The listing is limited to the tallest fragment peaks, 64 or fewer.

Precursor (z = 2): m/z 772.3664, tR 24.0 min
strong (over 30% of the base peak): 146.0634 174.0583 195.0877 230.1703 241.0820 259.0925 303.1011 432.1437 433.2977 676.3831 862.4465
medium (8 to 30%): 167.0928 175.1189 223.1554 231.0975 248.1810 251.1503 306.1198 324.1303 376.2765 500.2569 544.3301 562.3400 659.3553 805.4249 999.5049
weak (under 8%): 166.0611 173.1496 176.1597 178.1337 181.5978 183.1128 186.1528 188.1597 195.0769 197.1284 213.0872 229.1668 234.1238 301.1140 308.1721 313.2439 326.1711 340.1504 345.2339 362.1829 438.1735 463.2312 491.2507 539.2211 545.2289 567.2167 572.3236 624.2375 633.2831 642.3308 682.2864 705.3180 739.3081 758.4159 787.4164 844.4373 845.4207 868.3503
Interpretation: (ac)-MEELHGENEGK(tmt)
Assignment confidence: firm, 99%
Molecular formula: C61[13C]4H103N16[15N]O24S
Matched intensity: 86%
Bond coverage: 10 of 10
Measured neutral mass: 1542.718 Da
Ions assigned: 259.0925 EE internal, 862.4465 y6+, 230.1703 intact tag, 433.2977 y2+, 174.0583 b1+, 303.1011 b2+, 146.0634 a1+, 241.0820 EE-H2O internal, 432.1437 b3+, 676.3831 y4+, 195.0877 HG internal, 376.2765 y1+, 999.5049 y7+, 562.3400 y3+, 306.1198 HGE-H2O internal, 251.1503 LH internal, 805.4249 y5+, 500.2569 y7++, 324.1303 HGE internal, 231.0975 EE-CO internal, 544.3301 y3-H2O+, 223.1554 LH-CO internal, 659.3553 y4-NH3+, 167.0928 HG-CO internal, 438.1735 HGEN internal, 787.4164 y5-H2O+, 739.3081 b6+, 844.4373 y6-H2O+, 491.2507 y7-H2O++, 845.4207 y6-NH3+, 682.2864 b5+, 308.1721 LHG internal, 545.2289 b4+, 301.1140 GEN internal, 868.3503 b7+

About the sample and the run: The material is from Rattus norvegicus. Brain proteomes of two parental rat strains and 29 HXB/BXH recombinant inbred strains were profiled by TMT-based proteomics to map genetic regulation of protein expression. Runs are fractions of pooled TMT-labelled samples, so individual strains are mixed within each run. Experimental condition: material: whole brain. The protease here was trypsin. Data were collected with HCD fragmentation on Orbitrap Fusion.